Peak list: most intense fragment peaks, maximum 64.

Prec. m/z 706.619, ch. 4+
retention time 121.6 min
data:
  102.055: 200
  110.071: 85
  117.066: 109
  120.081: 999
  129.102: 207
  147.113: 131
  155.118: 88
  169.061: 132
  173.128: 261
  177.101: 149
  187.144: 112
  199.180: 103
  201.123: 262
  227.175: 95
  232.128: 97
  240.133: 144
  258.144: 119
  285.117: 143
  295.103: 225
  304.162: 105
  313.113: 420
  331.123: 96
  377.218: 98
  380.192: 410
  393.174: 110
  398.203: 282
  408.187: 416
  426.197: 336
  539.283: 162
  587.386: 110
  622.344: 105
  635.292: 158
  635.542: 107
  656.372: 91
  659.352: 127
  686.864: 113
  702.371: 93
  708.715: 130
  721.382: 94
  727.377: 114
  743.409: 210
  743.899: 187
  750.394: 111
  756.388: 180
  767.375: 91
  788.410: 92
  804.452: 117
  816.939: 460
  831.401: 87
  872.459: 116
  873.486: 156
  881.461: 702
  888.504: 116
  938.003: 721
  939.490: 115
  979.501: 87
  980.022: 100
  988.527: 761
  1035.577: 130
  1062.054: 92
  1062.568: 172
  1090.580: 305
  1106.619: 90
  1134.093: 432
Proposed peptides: {"EGGSILSGFTLEFLEHAFSVDKQIAK": 0.99}
Molecular formula: C129H199N31O40
Calculated monoisotopic mass: 2822.4491 Da
Matched intensity: 70%
Bond coverage: 16 of 25
Cleavage: one end was not made by the enzyme
Order not fixed by the main ion series: E1-S4, S19-D21, K22-A25
Annotated peaks: 120.081 = immonium F, 988.527 = y17++, 938.003 = y16++, 881.461 = y15++, 816.939 = y14++, 1134.093 = y20++, 313.113 = b4-H2O, 380.192 = internal-LEH, 426.197 = b5-H2O, 1090.580 = y19++, 201.123 = y2-NH3, 743.409 = y13++, 129.102 = y1-H2O, 102.055 = a1, 756.388 = y20+++, 539.283 = b6-H2O, 240.133 = internal-GSI-H2O, 169.061 = b2-H2O, 147.113 = y1, 1035.577 = y9, 659.352 = y17+++, 258.144 = internal-GSI, 888.504 = y8, 872.459 = y15-H2O++, 727.377 = y19+++, 686.864 = y12++, 587.386 = y5, 393.174 = internal-SGFT, 622.344 = y11++, 199.180 = internal-IL-CO, 980.022 = y17-NH3++, 331.123 = b4, 227.175 = internal-IL, 702.371 = prec-NH3++++, 1062.054 = y18++, 1106.619 = y10, 110.071 = immonium H

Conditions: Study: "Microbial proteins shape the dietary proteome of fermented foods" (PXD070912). Conditions of this sample: material: tempeh; extract: SDS lysate, S-Trap tryptic peptides. Protein cleavage by trypsin. The fragmentation method was HCD, and the measurements were made on Orbitrap Exploris 480.